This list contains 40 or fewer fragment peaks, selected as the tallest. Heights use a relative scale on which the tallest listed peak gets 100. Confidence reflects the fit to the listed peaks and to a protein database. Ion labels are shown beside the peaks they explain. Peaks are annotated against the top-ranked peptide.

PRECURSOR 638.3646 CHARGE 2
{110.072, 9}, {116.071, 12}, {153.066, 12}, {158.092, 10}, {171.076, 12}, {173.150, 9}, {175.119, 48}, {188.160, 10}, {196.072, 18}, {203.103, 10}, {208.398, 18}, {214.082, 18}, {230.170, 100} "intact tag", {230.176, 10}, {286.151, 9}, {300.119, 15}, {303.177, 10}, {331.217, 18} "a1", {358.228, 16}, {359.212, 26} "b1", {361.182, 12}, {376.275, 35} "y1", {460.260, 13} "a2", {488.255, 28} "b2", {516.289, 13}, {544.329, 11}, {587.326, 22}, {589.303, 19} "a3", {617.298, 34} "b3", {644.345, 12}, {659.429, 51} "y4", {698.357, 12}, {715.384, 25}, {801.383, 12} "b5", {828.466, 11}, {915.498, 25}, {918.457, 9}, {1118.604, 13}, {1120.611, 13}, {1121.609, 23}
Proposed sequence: (+229.16)-EEEPSVK(+229.16), 99%
Precursor error: +1.8 ppm | Matched intensity: 43% | Bond coverage: 5 of 6 | From protein: Charged multivesicular body protein 4a (CHMP4A, Q9BY43) | Protein positions: 184-190 | Stretches of unproven order: P4-S5
Likely interfering peptide: (+229.16)-QVSIEEGER, 2+, precursor 638.34. Ions: y1 175.119, y3 361.182, b3 544.329, b6 915.498, y8 918.457

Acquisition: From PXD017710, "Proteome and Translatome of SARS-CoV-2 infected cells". The sample analysed here came from Homo sapiens. Recorded for this sample: run type: fraction series; material: cells; fraction: 1. enzyme=trypsin. Acquisition details: instrument Q Exactive HF, fragmentation HCD.